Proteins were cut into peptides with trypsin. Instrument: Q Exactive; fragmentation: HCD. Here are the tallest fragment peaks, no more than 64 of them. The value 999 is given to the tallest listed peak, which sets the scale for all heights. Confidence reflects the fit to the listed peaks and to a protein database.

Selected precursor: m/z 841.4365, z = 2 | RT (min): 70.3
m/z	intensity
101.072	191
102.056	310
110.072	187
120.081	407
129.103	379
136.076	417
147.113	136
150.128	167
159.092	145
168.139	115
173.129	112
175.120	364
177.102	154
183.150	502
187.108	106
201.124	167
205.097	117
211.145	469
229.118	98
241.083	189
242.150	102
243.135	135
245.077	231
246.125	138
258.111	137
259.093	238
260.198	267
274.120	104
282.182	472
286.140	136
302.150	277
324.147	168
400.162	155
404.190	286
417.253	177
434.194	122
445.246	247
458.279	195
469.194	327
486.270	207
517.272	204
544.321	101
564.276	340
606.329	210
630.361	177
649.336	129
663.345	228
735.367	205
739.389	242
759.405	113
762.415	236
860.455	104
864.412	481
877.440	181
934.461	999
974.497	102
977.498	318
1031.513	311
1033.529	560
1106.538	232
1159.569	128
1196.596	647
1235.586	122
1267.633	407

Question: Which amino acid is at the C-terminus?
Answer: Residue: arginine (R).

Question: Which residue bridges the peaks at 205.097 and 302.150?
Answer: Delta = 97.053; match: proline (P) (residue mass 97.053).

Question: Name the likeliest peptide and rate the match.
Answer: GFPIAYVGDVVGTGSSR
Chance of being right: 99%

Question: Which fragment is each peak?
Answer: imm F 120.081 | imm Y 136.076 | y(1) 175.120 | a(2) 177.102 | b(2) 205.097 | PIA internal 282.182 | b(3) 302.150 | PIAY internal 445.246 | a(5) 458.279 | b(5) 486.270 | y(11)++ 517.272 | y(6) 564.276 | b(6) 649.336 | y(7) 663.345 | y(15)++ 739.389 | y(8) 762.415 | y(9) 877.440 | y(10) 934.461 | y(11) 1033.529 | y(12) 1196.596 | y(13) 1267.633